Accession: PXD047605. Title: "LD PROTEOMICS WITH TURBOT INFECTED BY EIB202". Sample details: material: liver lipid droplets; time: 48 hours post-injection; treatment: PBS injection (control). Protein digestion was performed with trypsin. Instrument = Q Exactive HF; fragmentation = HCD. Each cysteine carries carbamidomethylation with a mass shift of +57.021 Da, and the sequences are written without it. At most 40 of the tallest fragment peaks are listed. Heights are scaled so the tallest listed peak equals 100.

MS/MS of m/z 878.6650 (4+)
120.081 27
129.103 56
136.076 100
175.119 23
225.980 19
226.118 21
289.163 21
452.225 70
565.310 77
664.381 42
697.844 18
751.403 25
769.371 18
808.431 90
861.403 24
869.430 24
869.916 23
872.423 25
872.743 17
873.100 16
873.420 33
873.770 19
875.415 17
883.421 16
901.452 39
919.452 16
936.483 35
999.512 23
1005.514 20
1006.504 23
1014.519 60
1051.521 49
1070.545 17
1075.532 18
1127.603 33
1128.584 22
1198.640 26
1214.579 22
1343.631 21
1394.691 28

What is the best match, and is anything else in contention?
  KPPTFGDASIIASEM(+15.99)INCGYEYDQGSVIYNR [very likely]

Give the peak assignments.
- y1, 175.12
- y2, 289.16
- y3, 452.23
- y4, 565.31
- y5, 664.38
- y6, 751.40
- y7, 808.43
- y8, 936.48
- y9, 1051.52
- y10, 1214.58
- y11, 1343.63
- b9, 901.45
- b10, 1014.52
- b11, 1127.60
- b12, 1198.64
- y8-NH3, 919.45
- b9-H2O, 883.42
- F immonium, 120.08
- Y immonium, 136.08